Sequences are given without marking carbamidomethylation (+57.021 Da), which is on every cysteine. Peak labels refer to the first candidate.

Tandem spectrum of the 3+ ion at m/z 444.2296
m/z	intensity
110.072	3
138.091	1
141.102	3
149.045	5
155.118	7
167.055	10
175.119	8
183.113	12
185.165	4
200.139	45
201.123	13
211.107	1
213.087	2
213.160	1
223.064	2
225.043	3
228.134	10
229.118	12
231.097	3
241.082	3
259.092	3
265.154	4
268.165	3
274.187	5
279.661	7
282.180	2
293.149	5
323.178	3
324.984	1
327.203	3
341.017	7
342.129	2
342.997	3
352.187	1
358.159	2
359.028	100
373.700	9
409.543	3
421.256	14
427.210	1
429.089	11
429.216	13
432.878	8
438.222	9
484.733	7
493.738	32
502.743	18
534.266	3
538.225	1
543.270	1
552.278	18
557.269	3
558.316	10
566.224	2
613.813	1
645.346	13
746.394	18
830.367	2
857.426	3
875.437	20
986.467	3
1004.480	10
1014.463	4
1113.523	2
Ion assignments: 175.119 = y1 +R, 274.187 = y2 +V, 421.256 = y3 +F, 558.316 = y4 +H, 279.661 = y4(2+), 645.346 = y5 +S, 323.178 = y5(2+), 746.394 = y6 +T, 373.700 = y6(2+), 875.437 = y7 +E, 438.222 = y7(2+), 1004.480 = y8 +E, 502.743 = y8(2+), 552.278 = y9(2+) +V, 228.134 = b2 +NL, 327.203 = b3 +V, 857.426 = y7-18, 429.216 = y7-18(2+), 986.467 = y8-18, 493.738 = y8-18(2+), 543.270 = y9-18(2+), 211.107 = b2-17, 200.139 = a2, 185.165 = internal LV-28, 201.123 = internal VE-28, 213.087 = internal ET-18, 213.160 = internal LV, 229.118 = internal VE, 231.097 = internal ET, 241.082 = internal EE-18, 259.092 = internal EE, 358.159 = internal VEE, 110.072 = imm H
Candidates, best first: {"NLVEETSHFVR": "99%"}
Mods: none | Molecular formula: C58H91N17O19 | Share of listed intensity explained: 60% | Bond coverage: 9 of 10 | Protein: Glypican-6 (GPC6, Q9Y625) | Protein positions: 85-95 | Taxon: Homo sapiens | Measured neutral mass: 1329.667 Da | Residues the ladder does not order: N1-L2

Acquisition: Species: Homo sapiens. Fragmentation technique: HCD.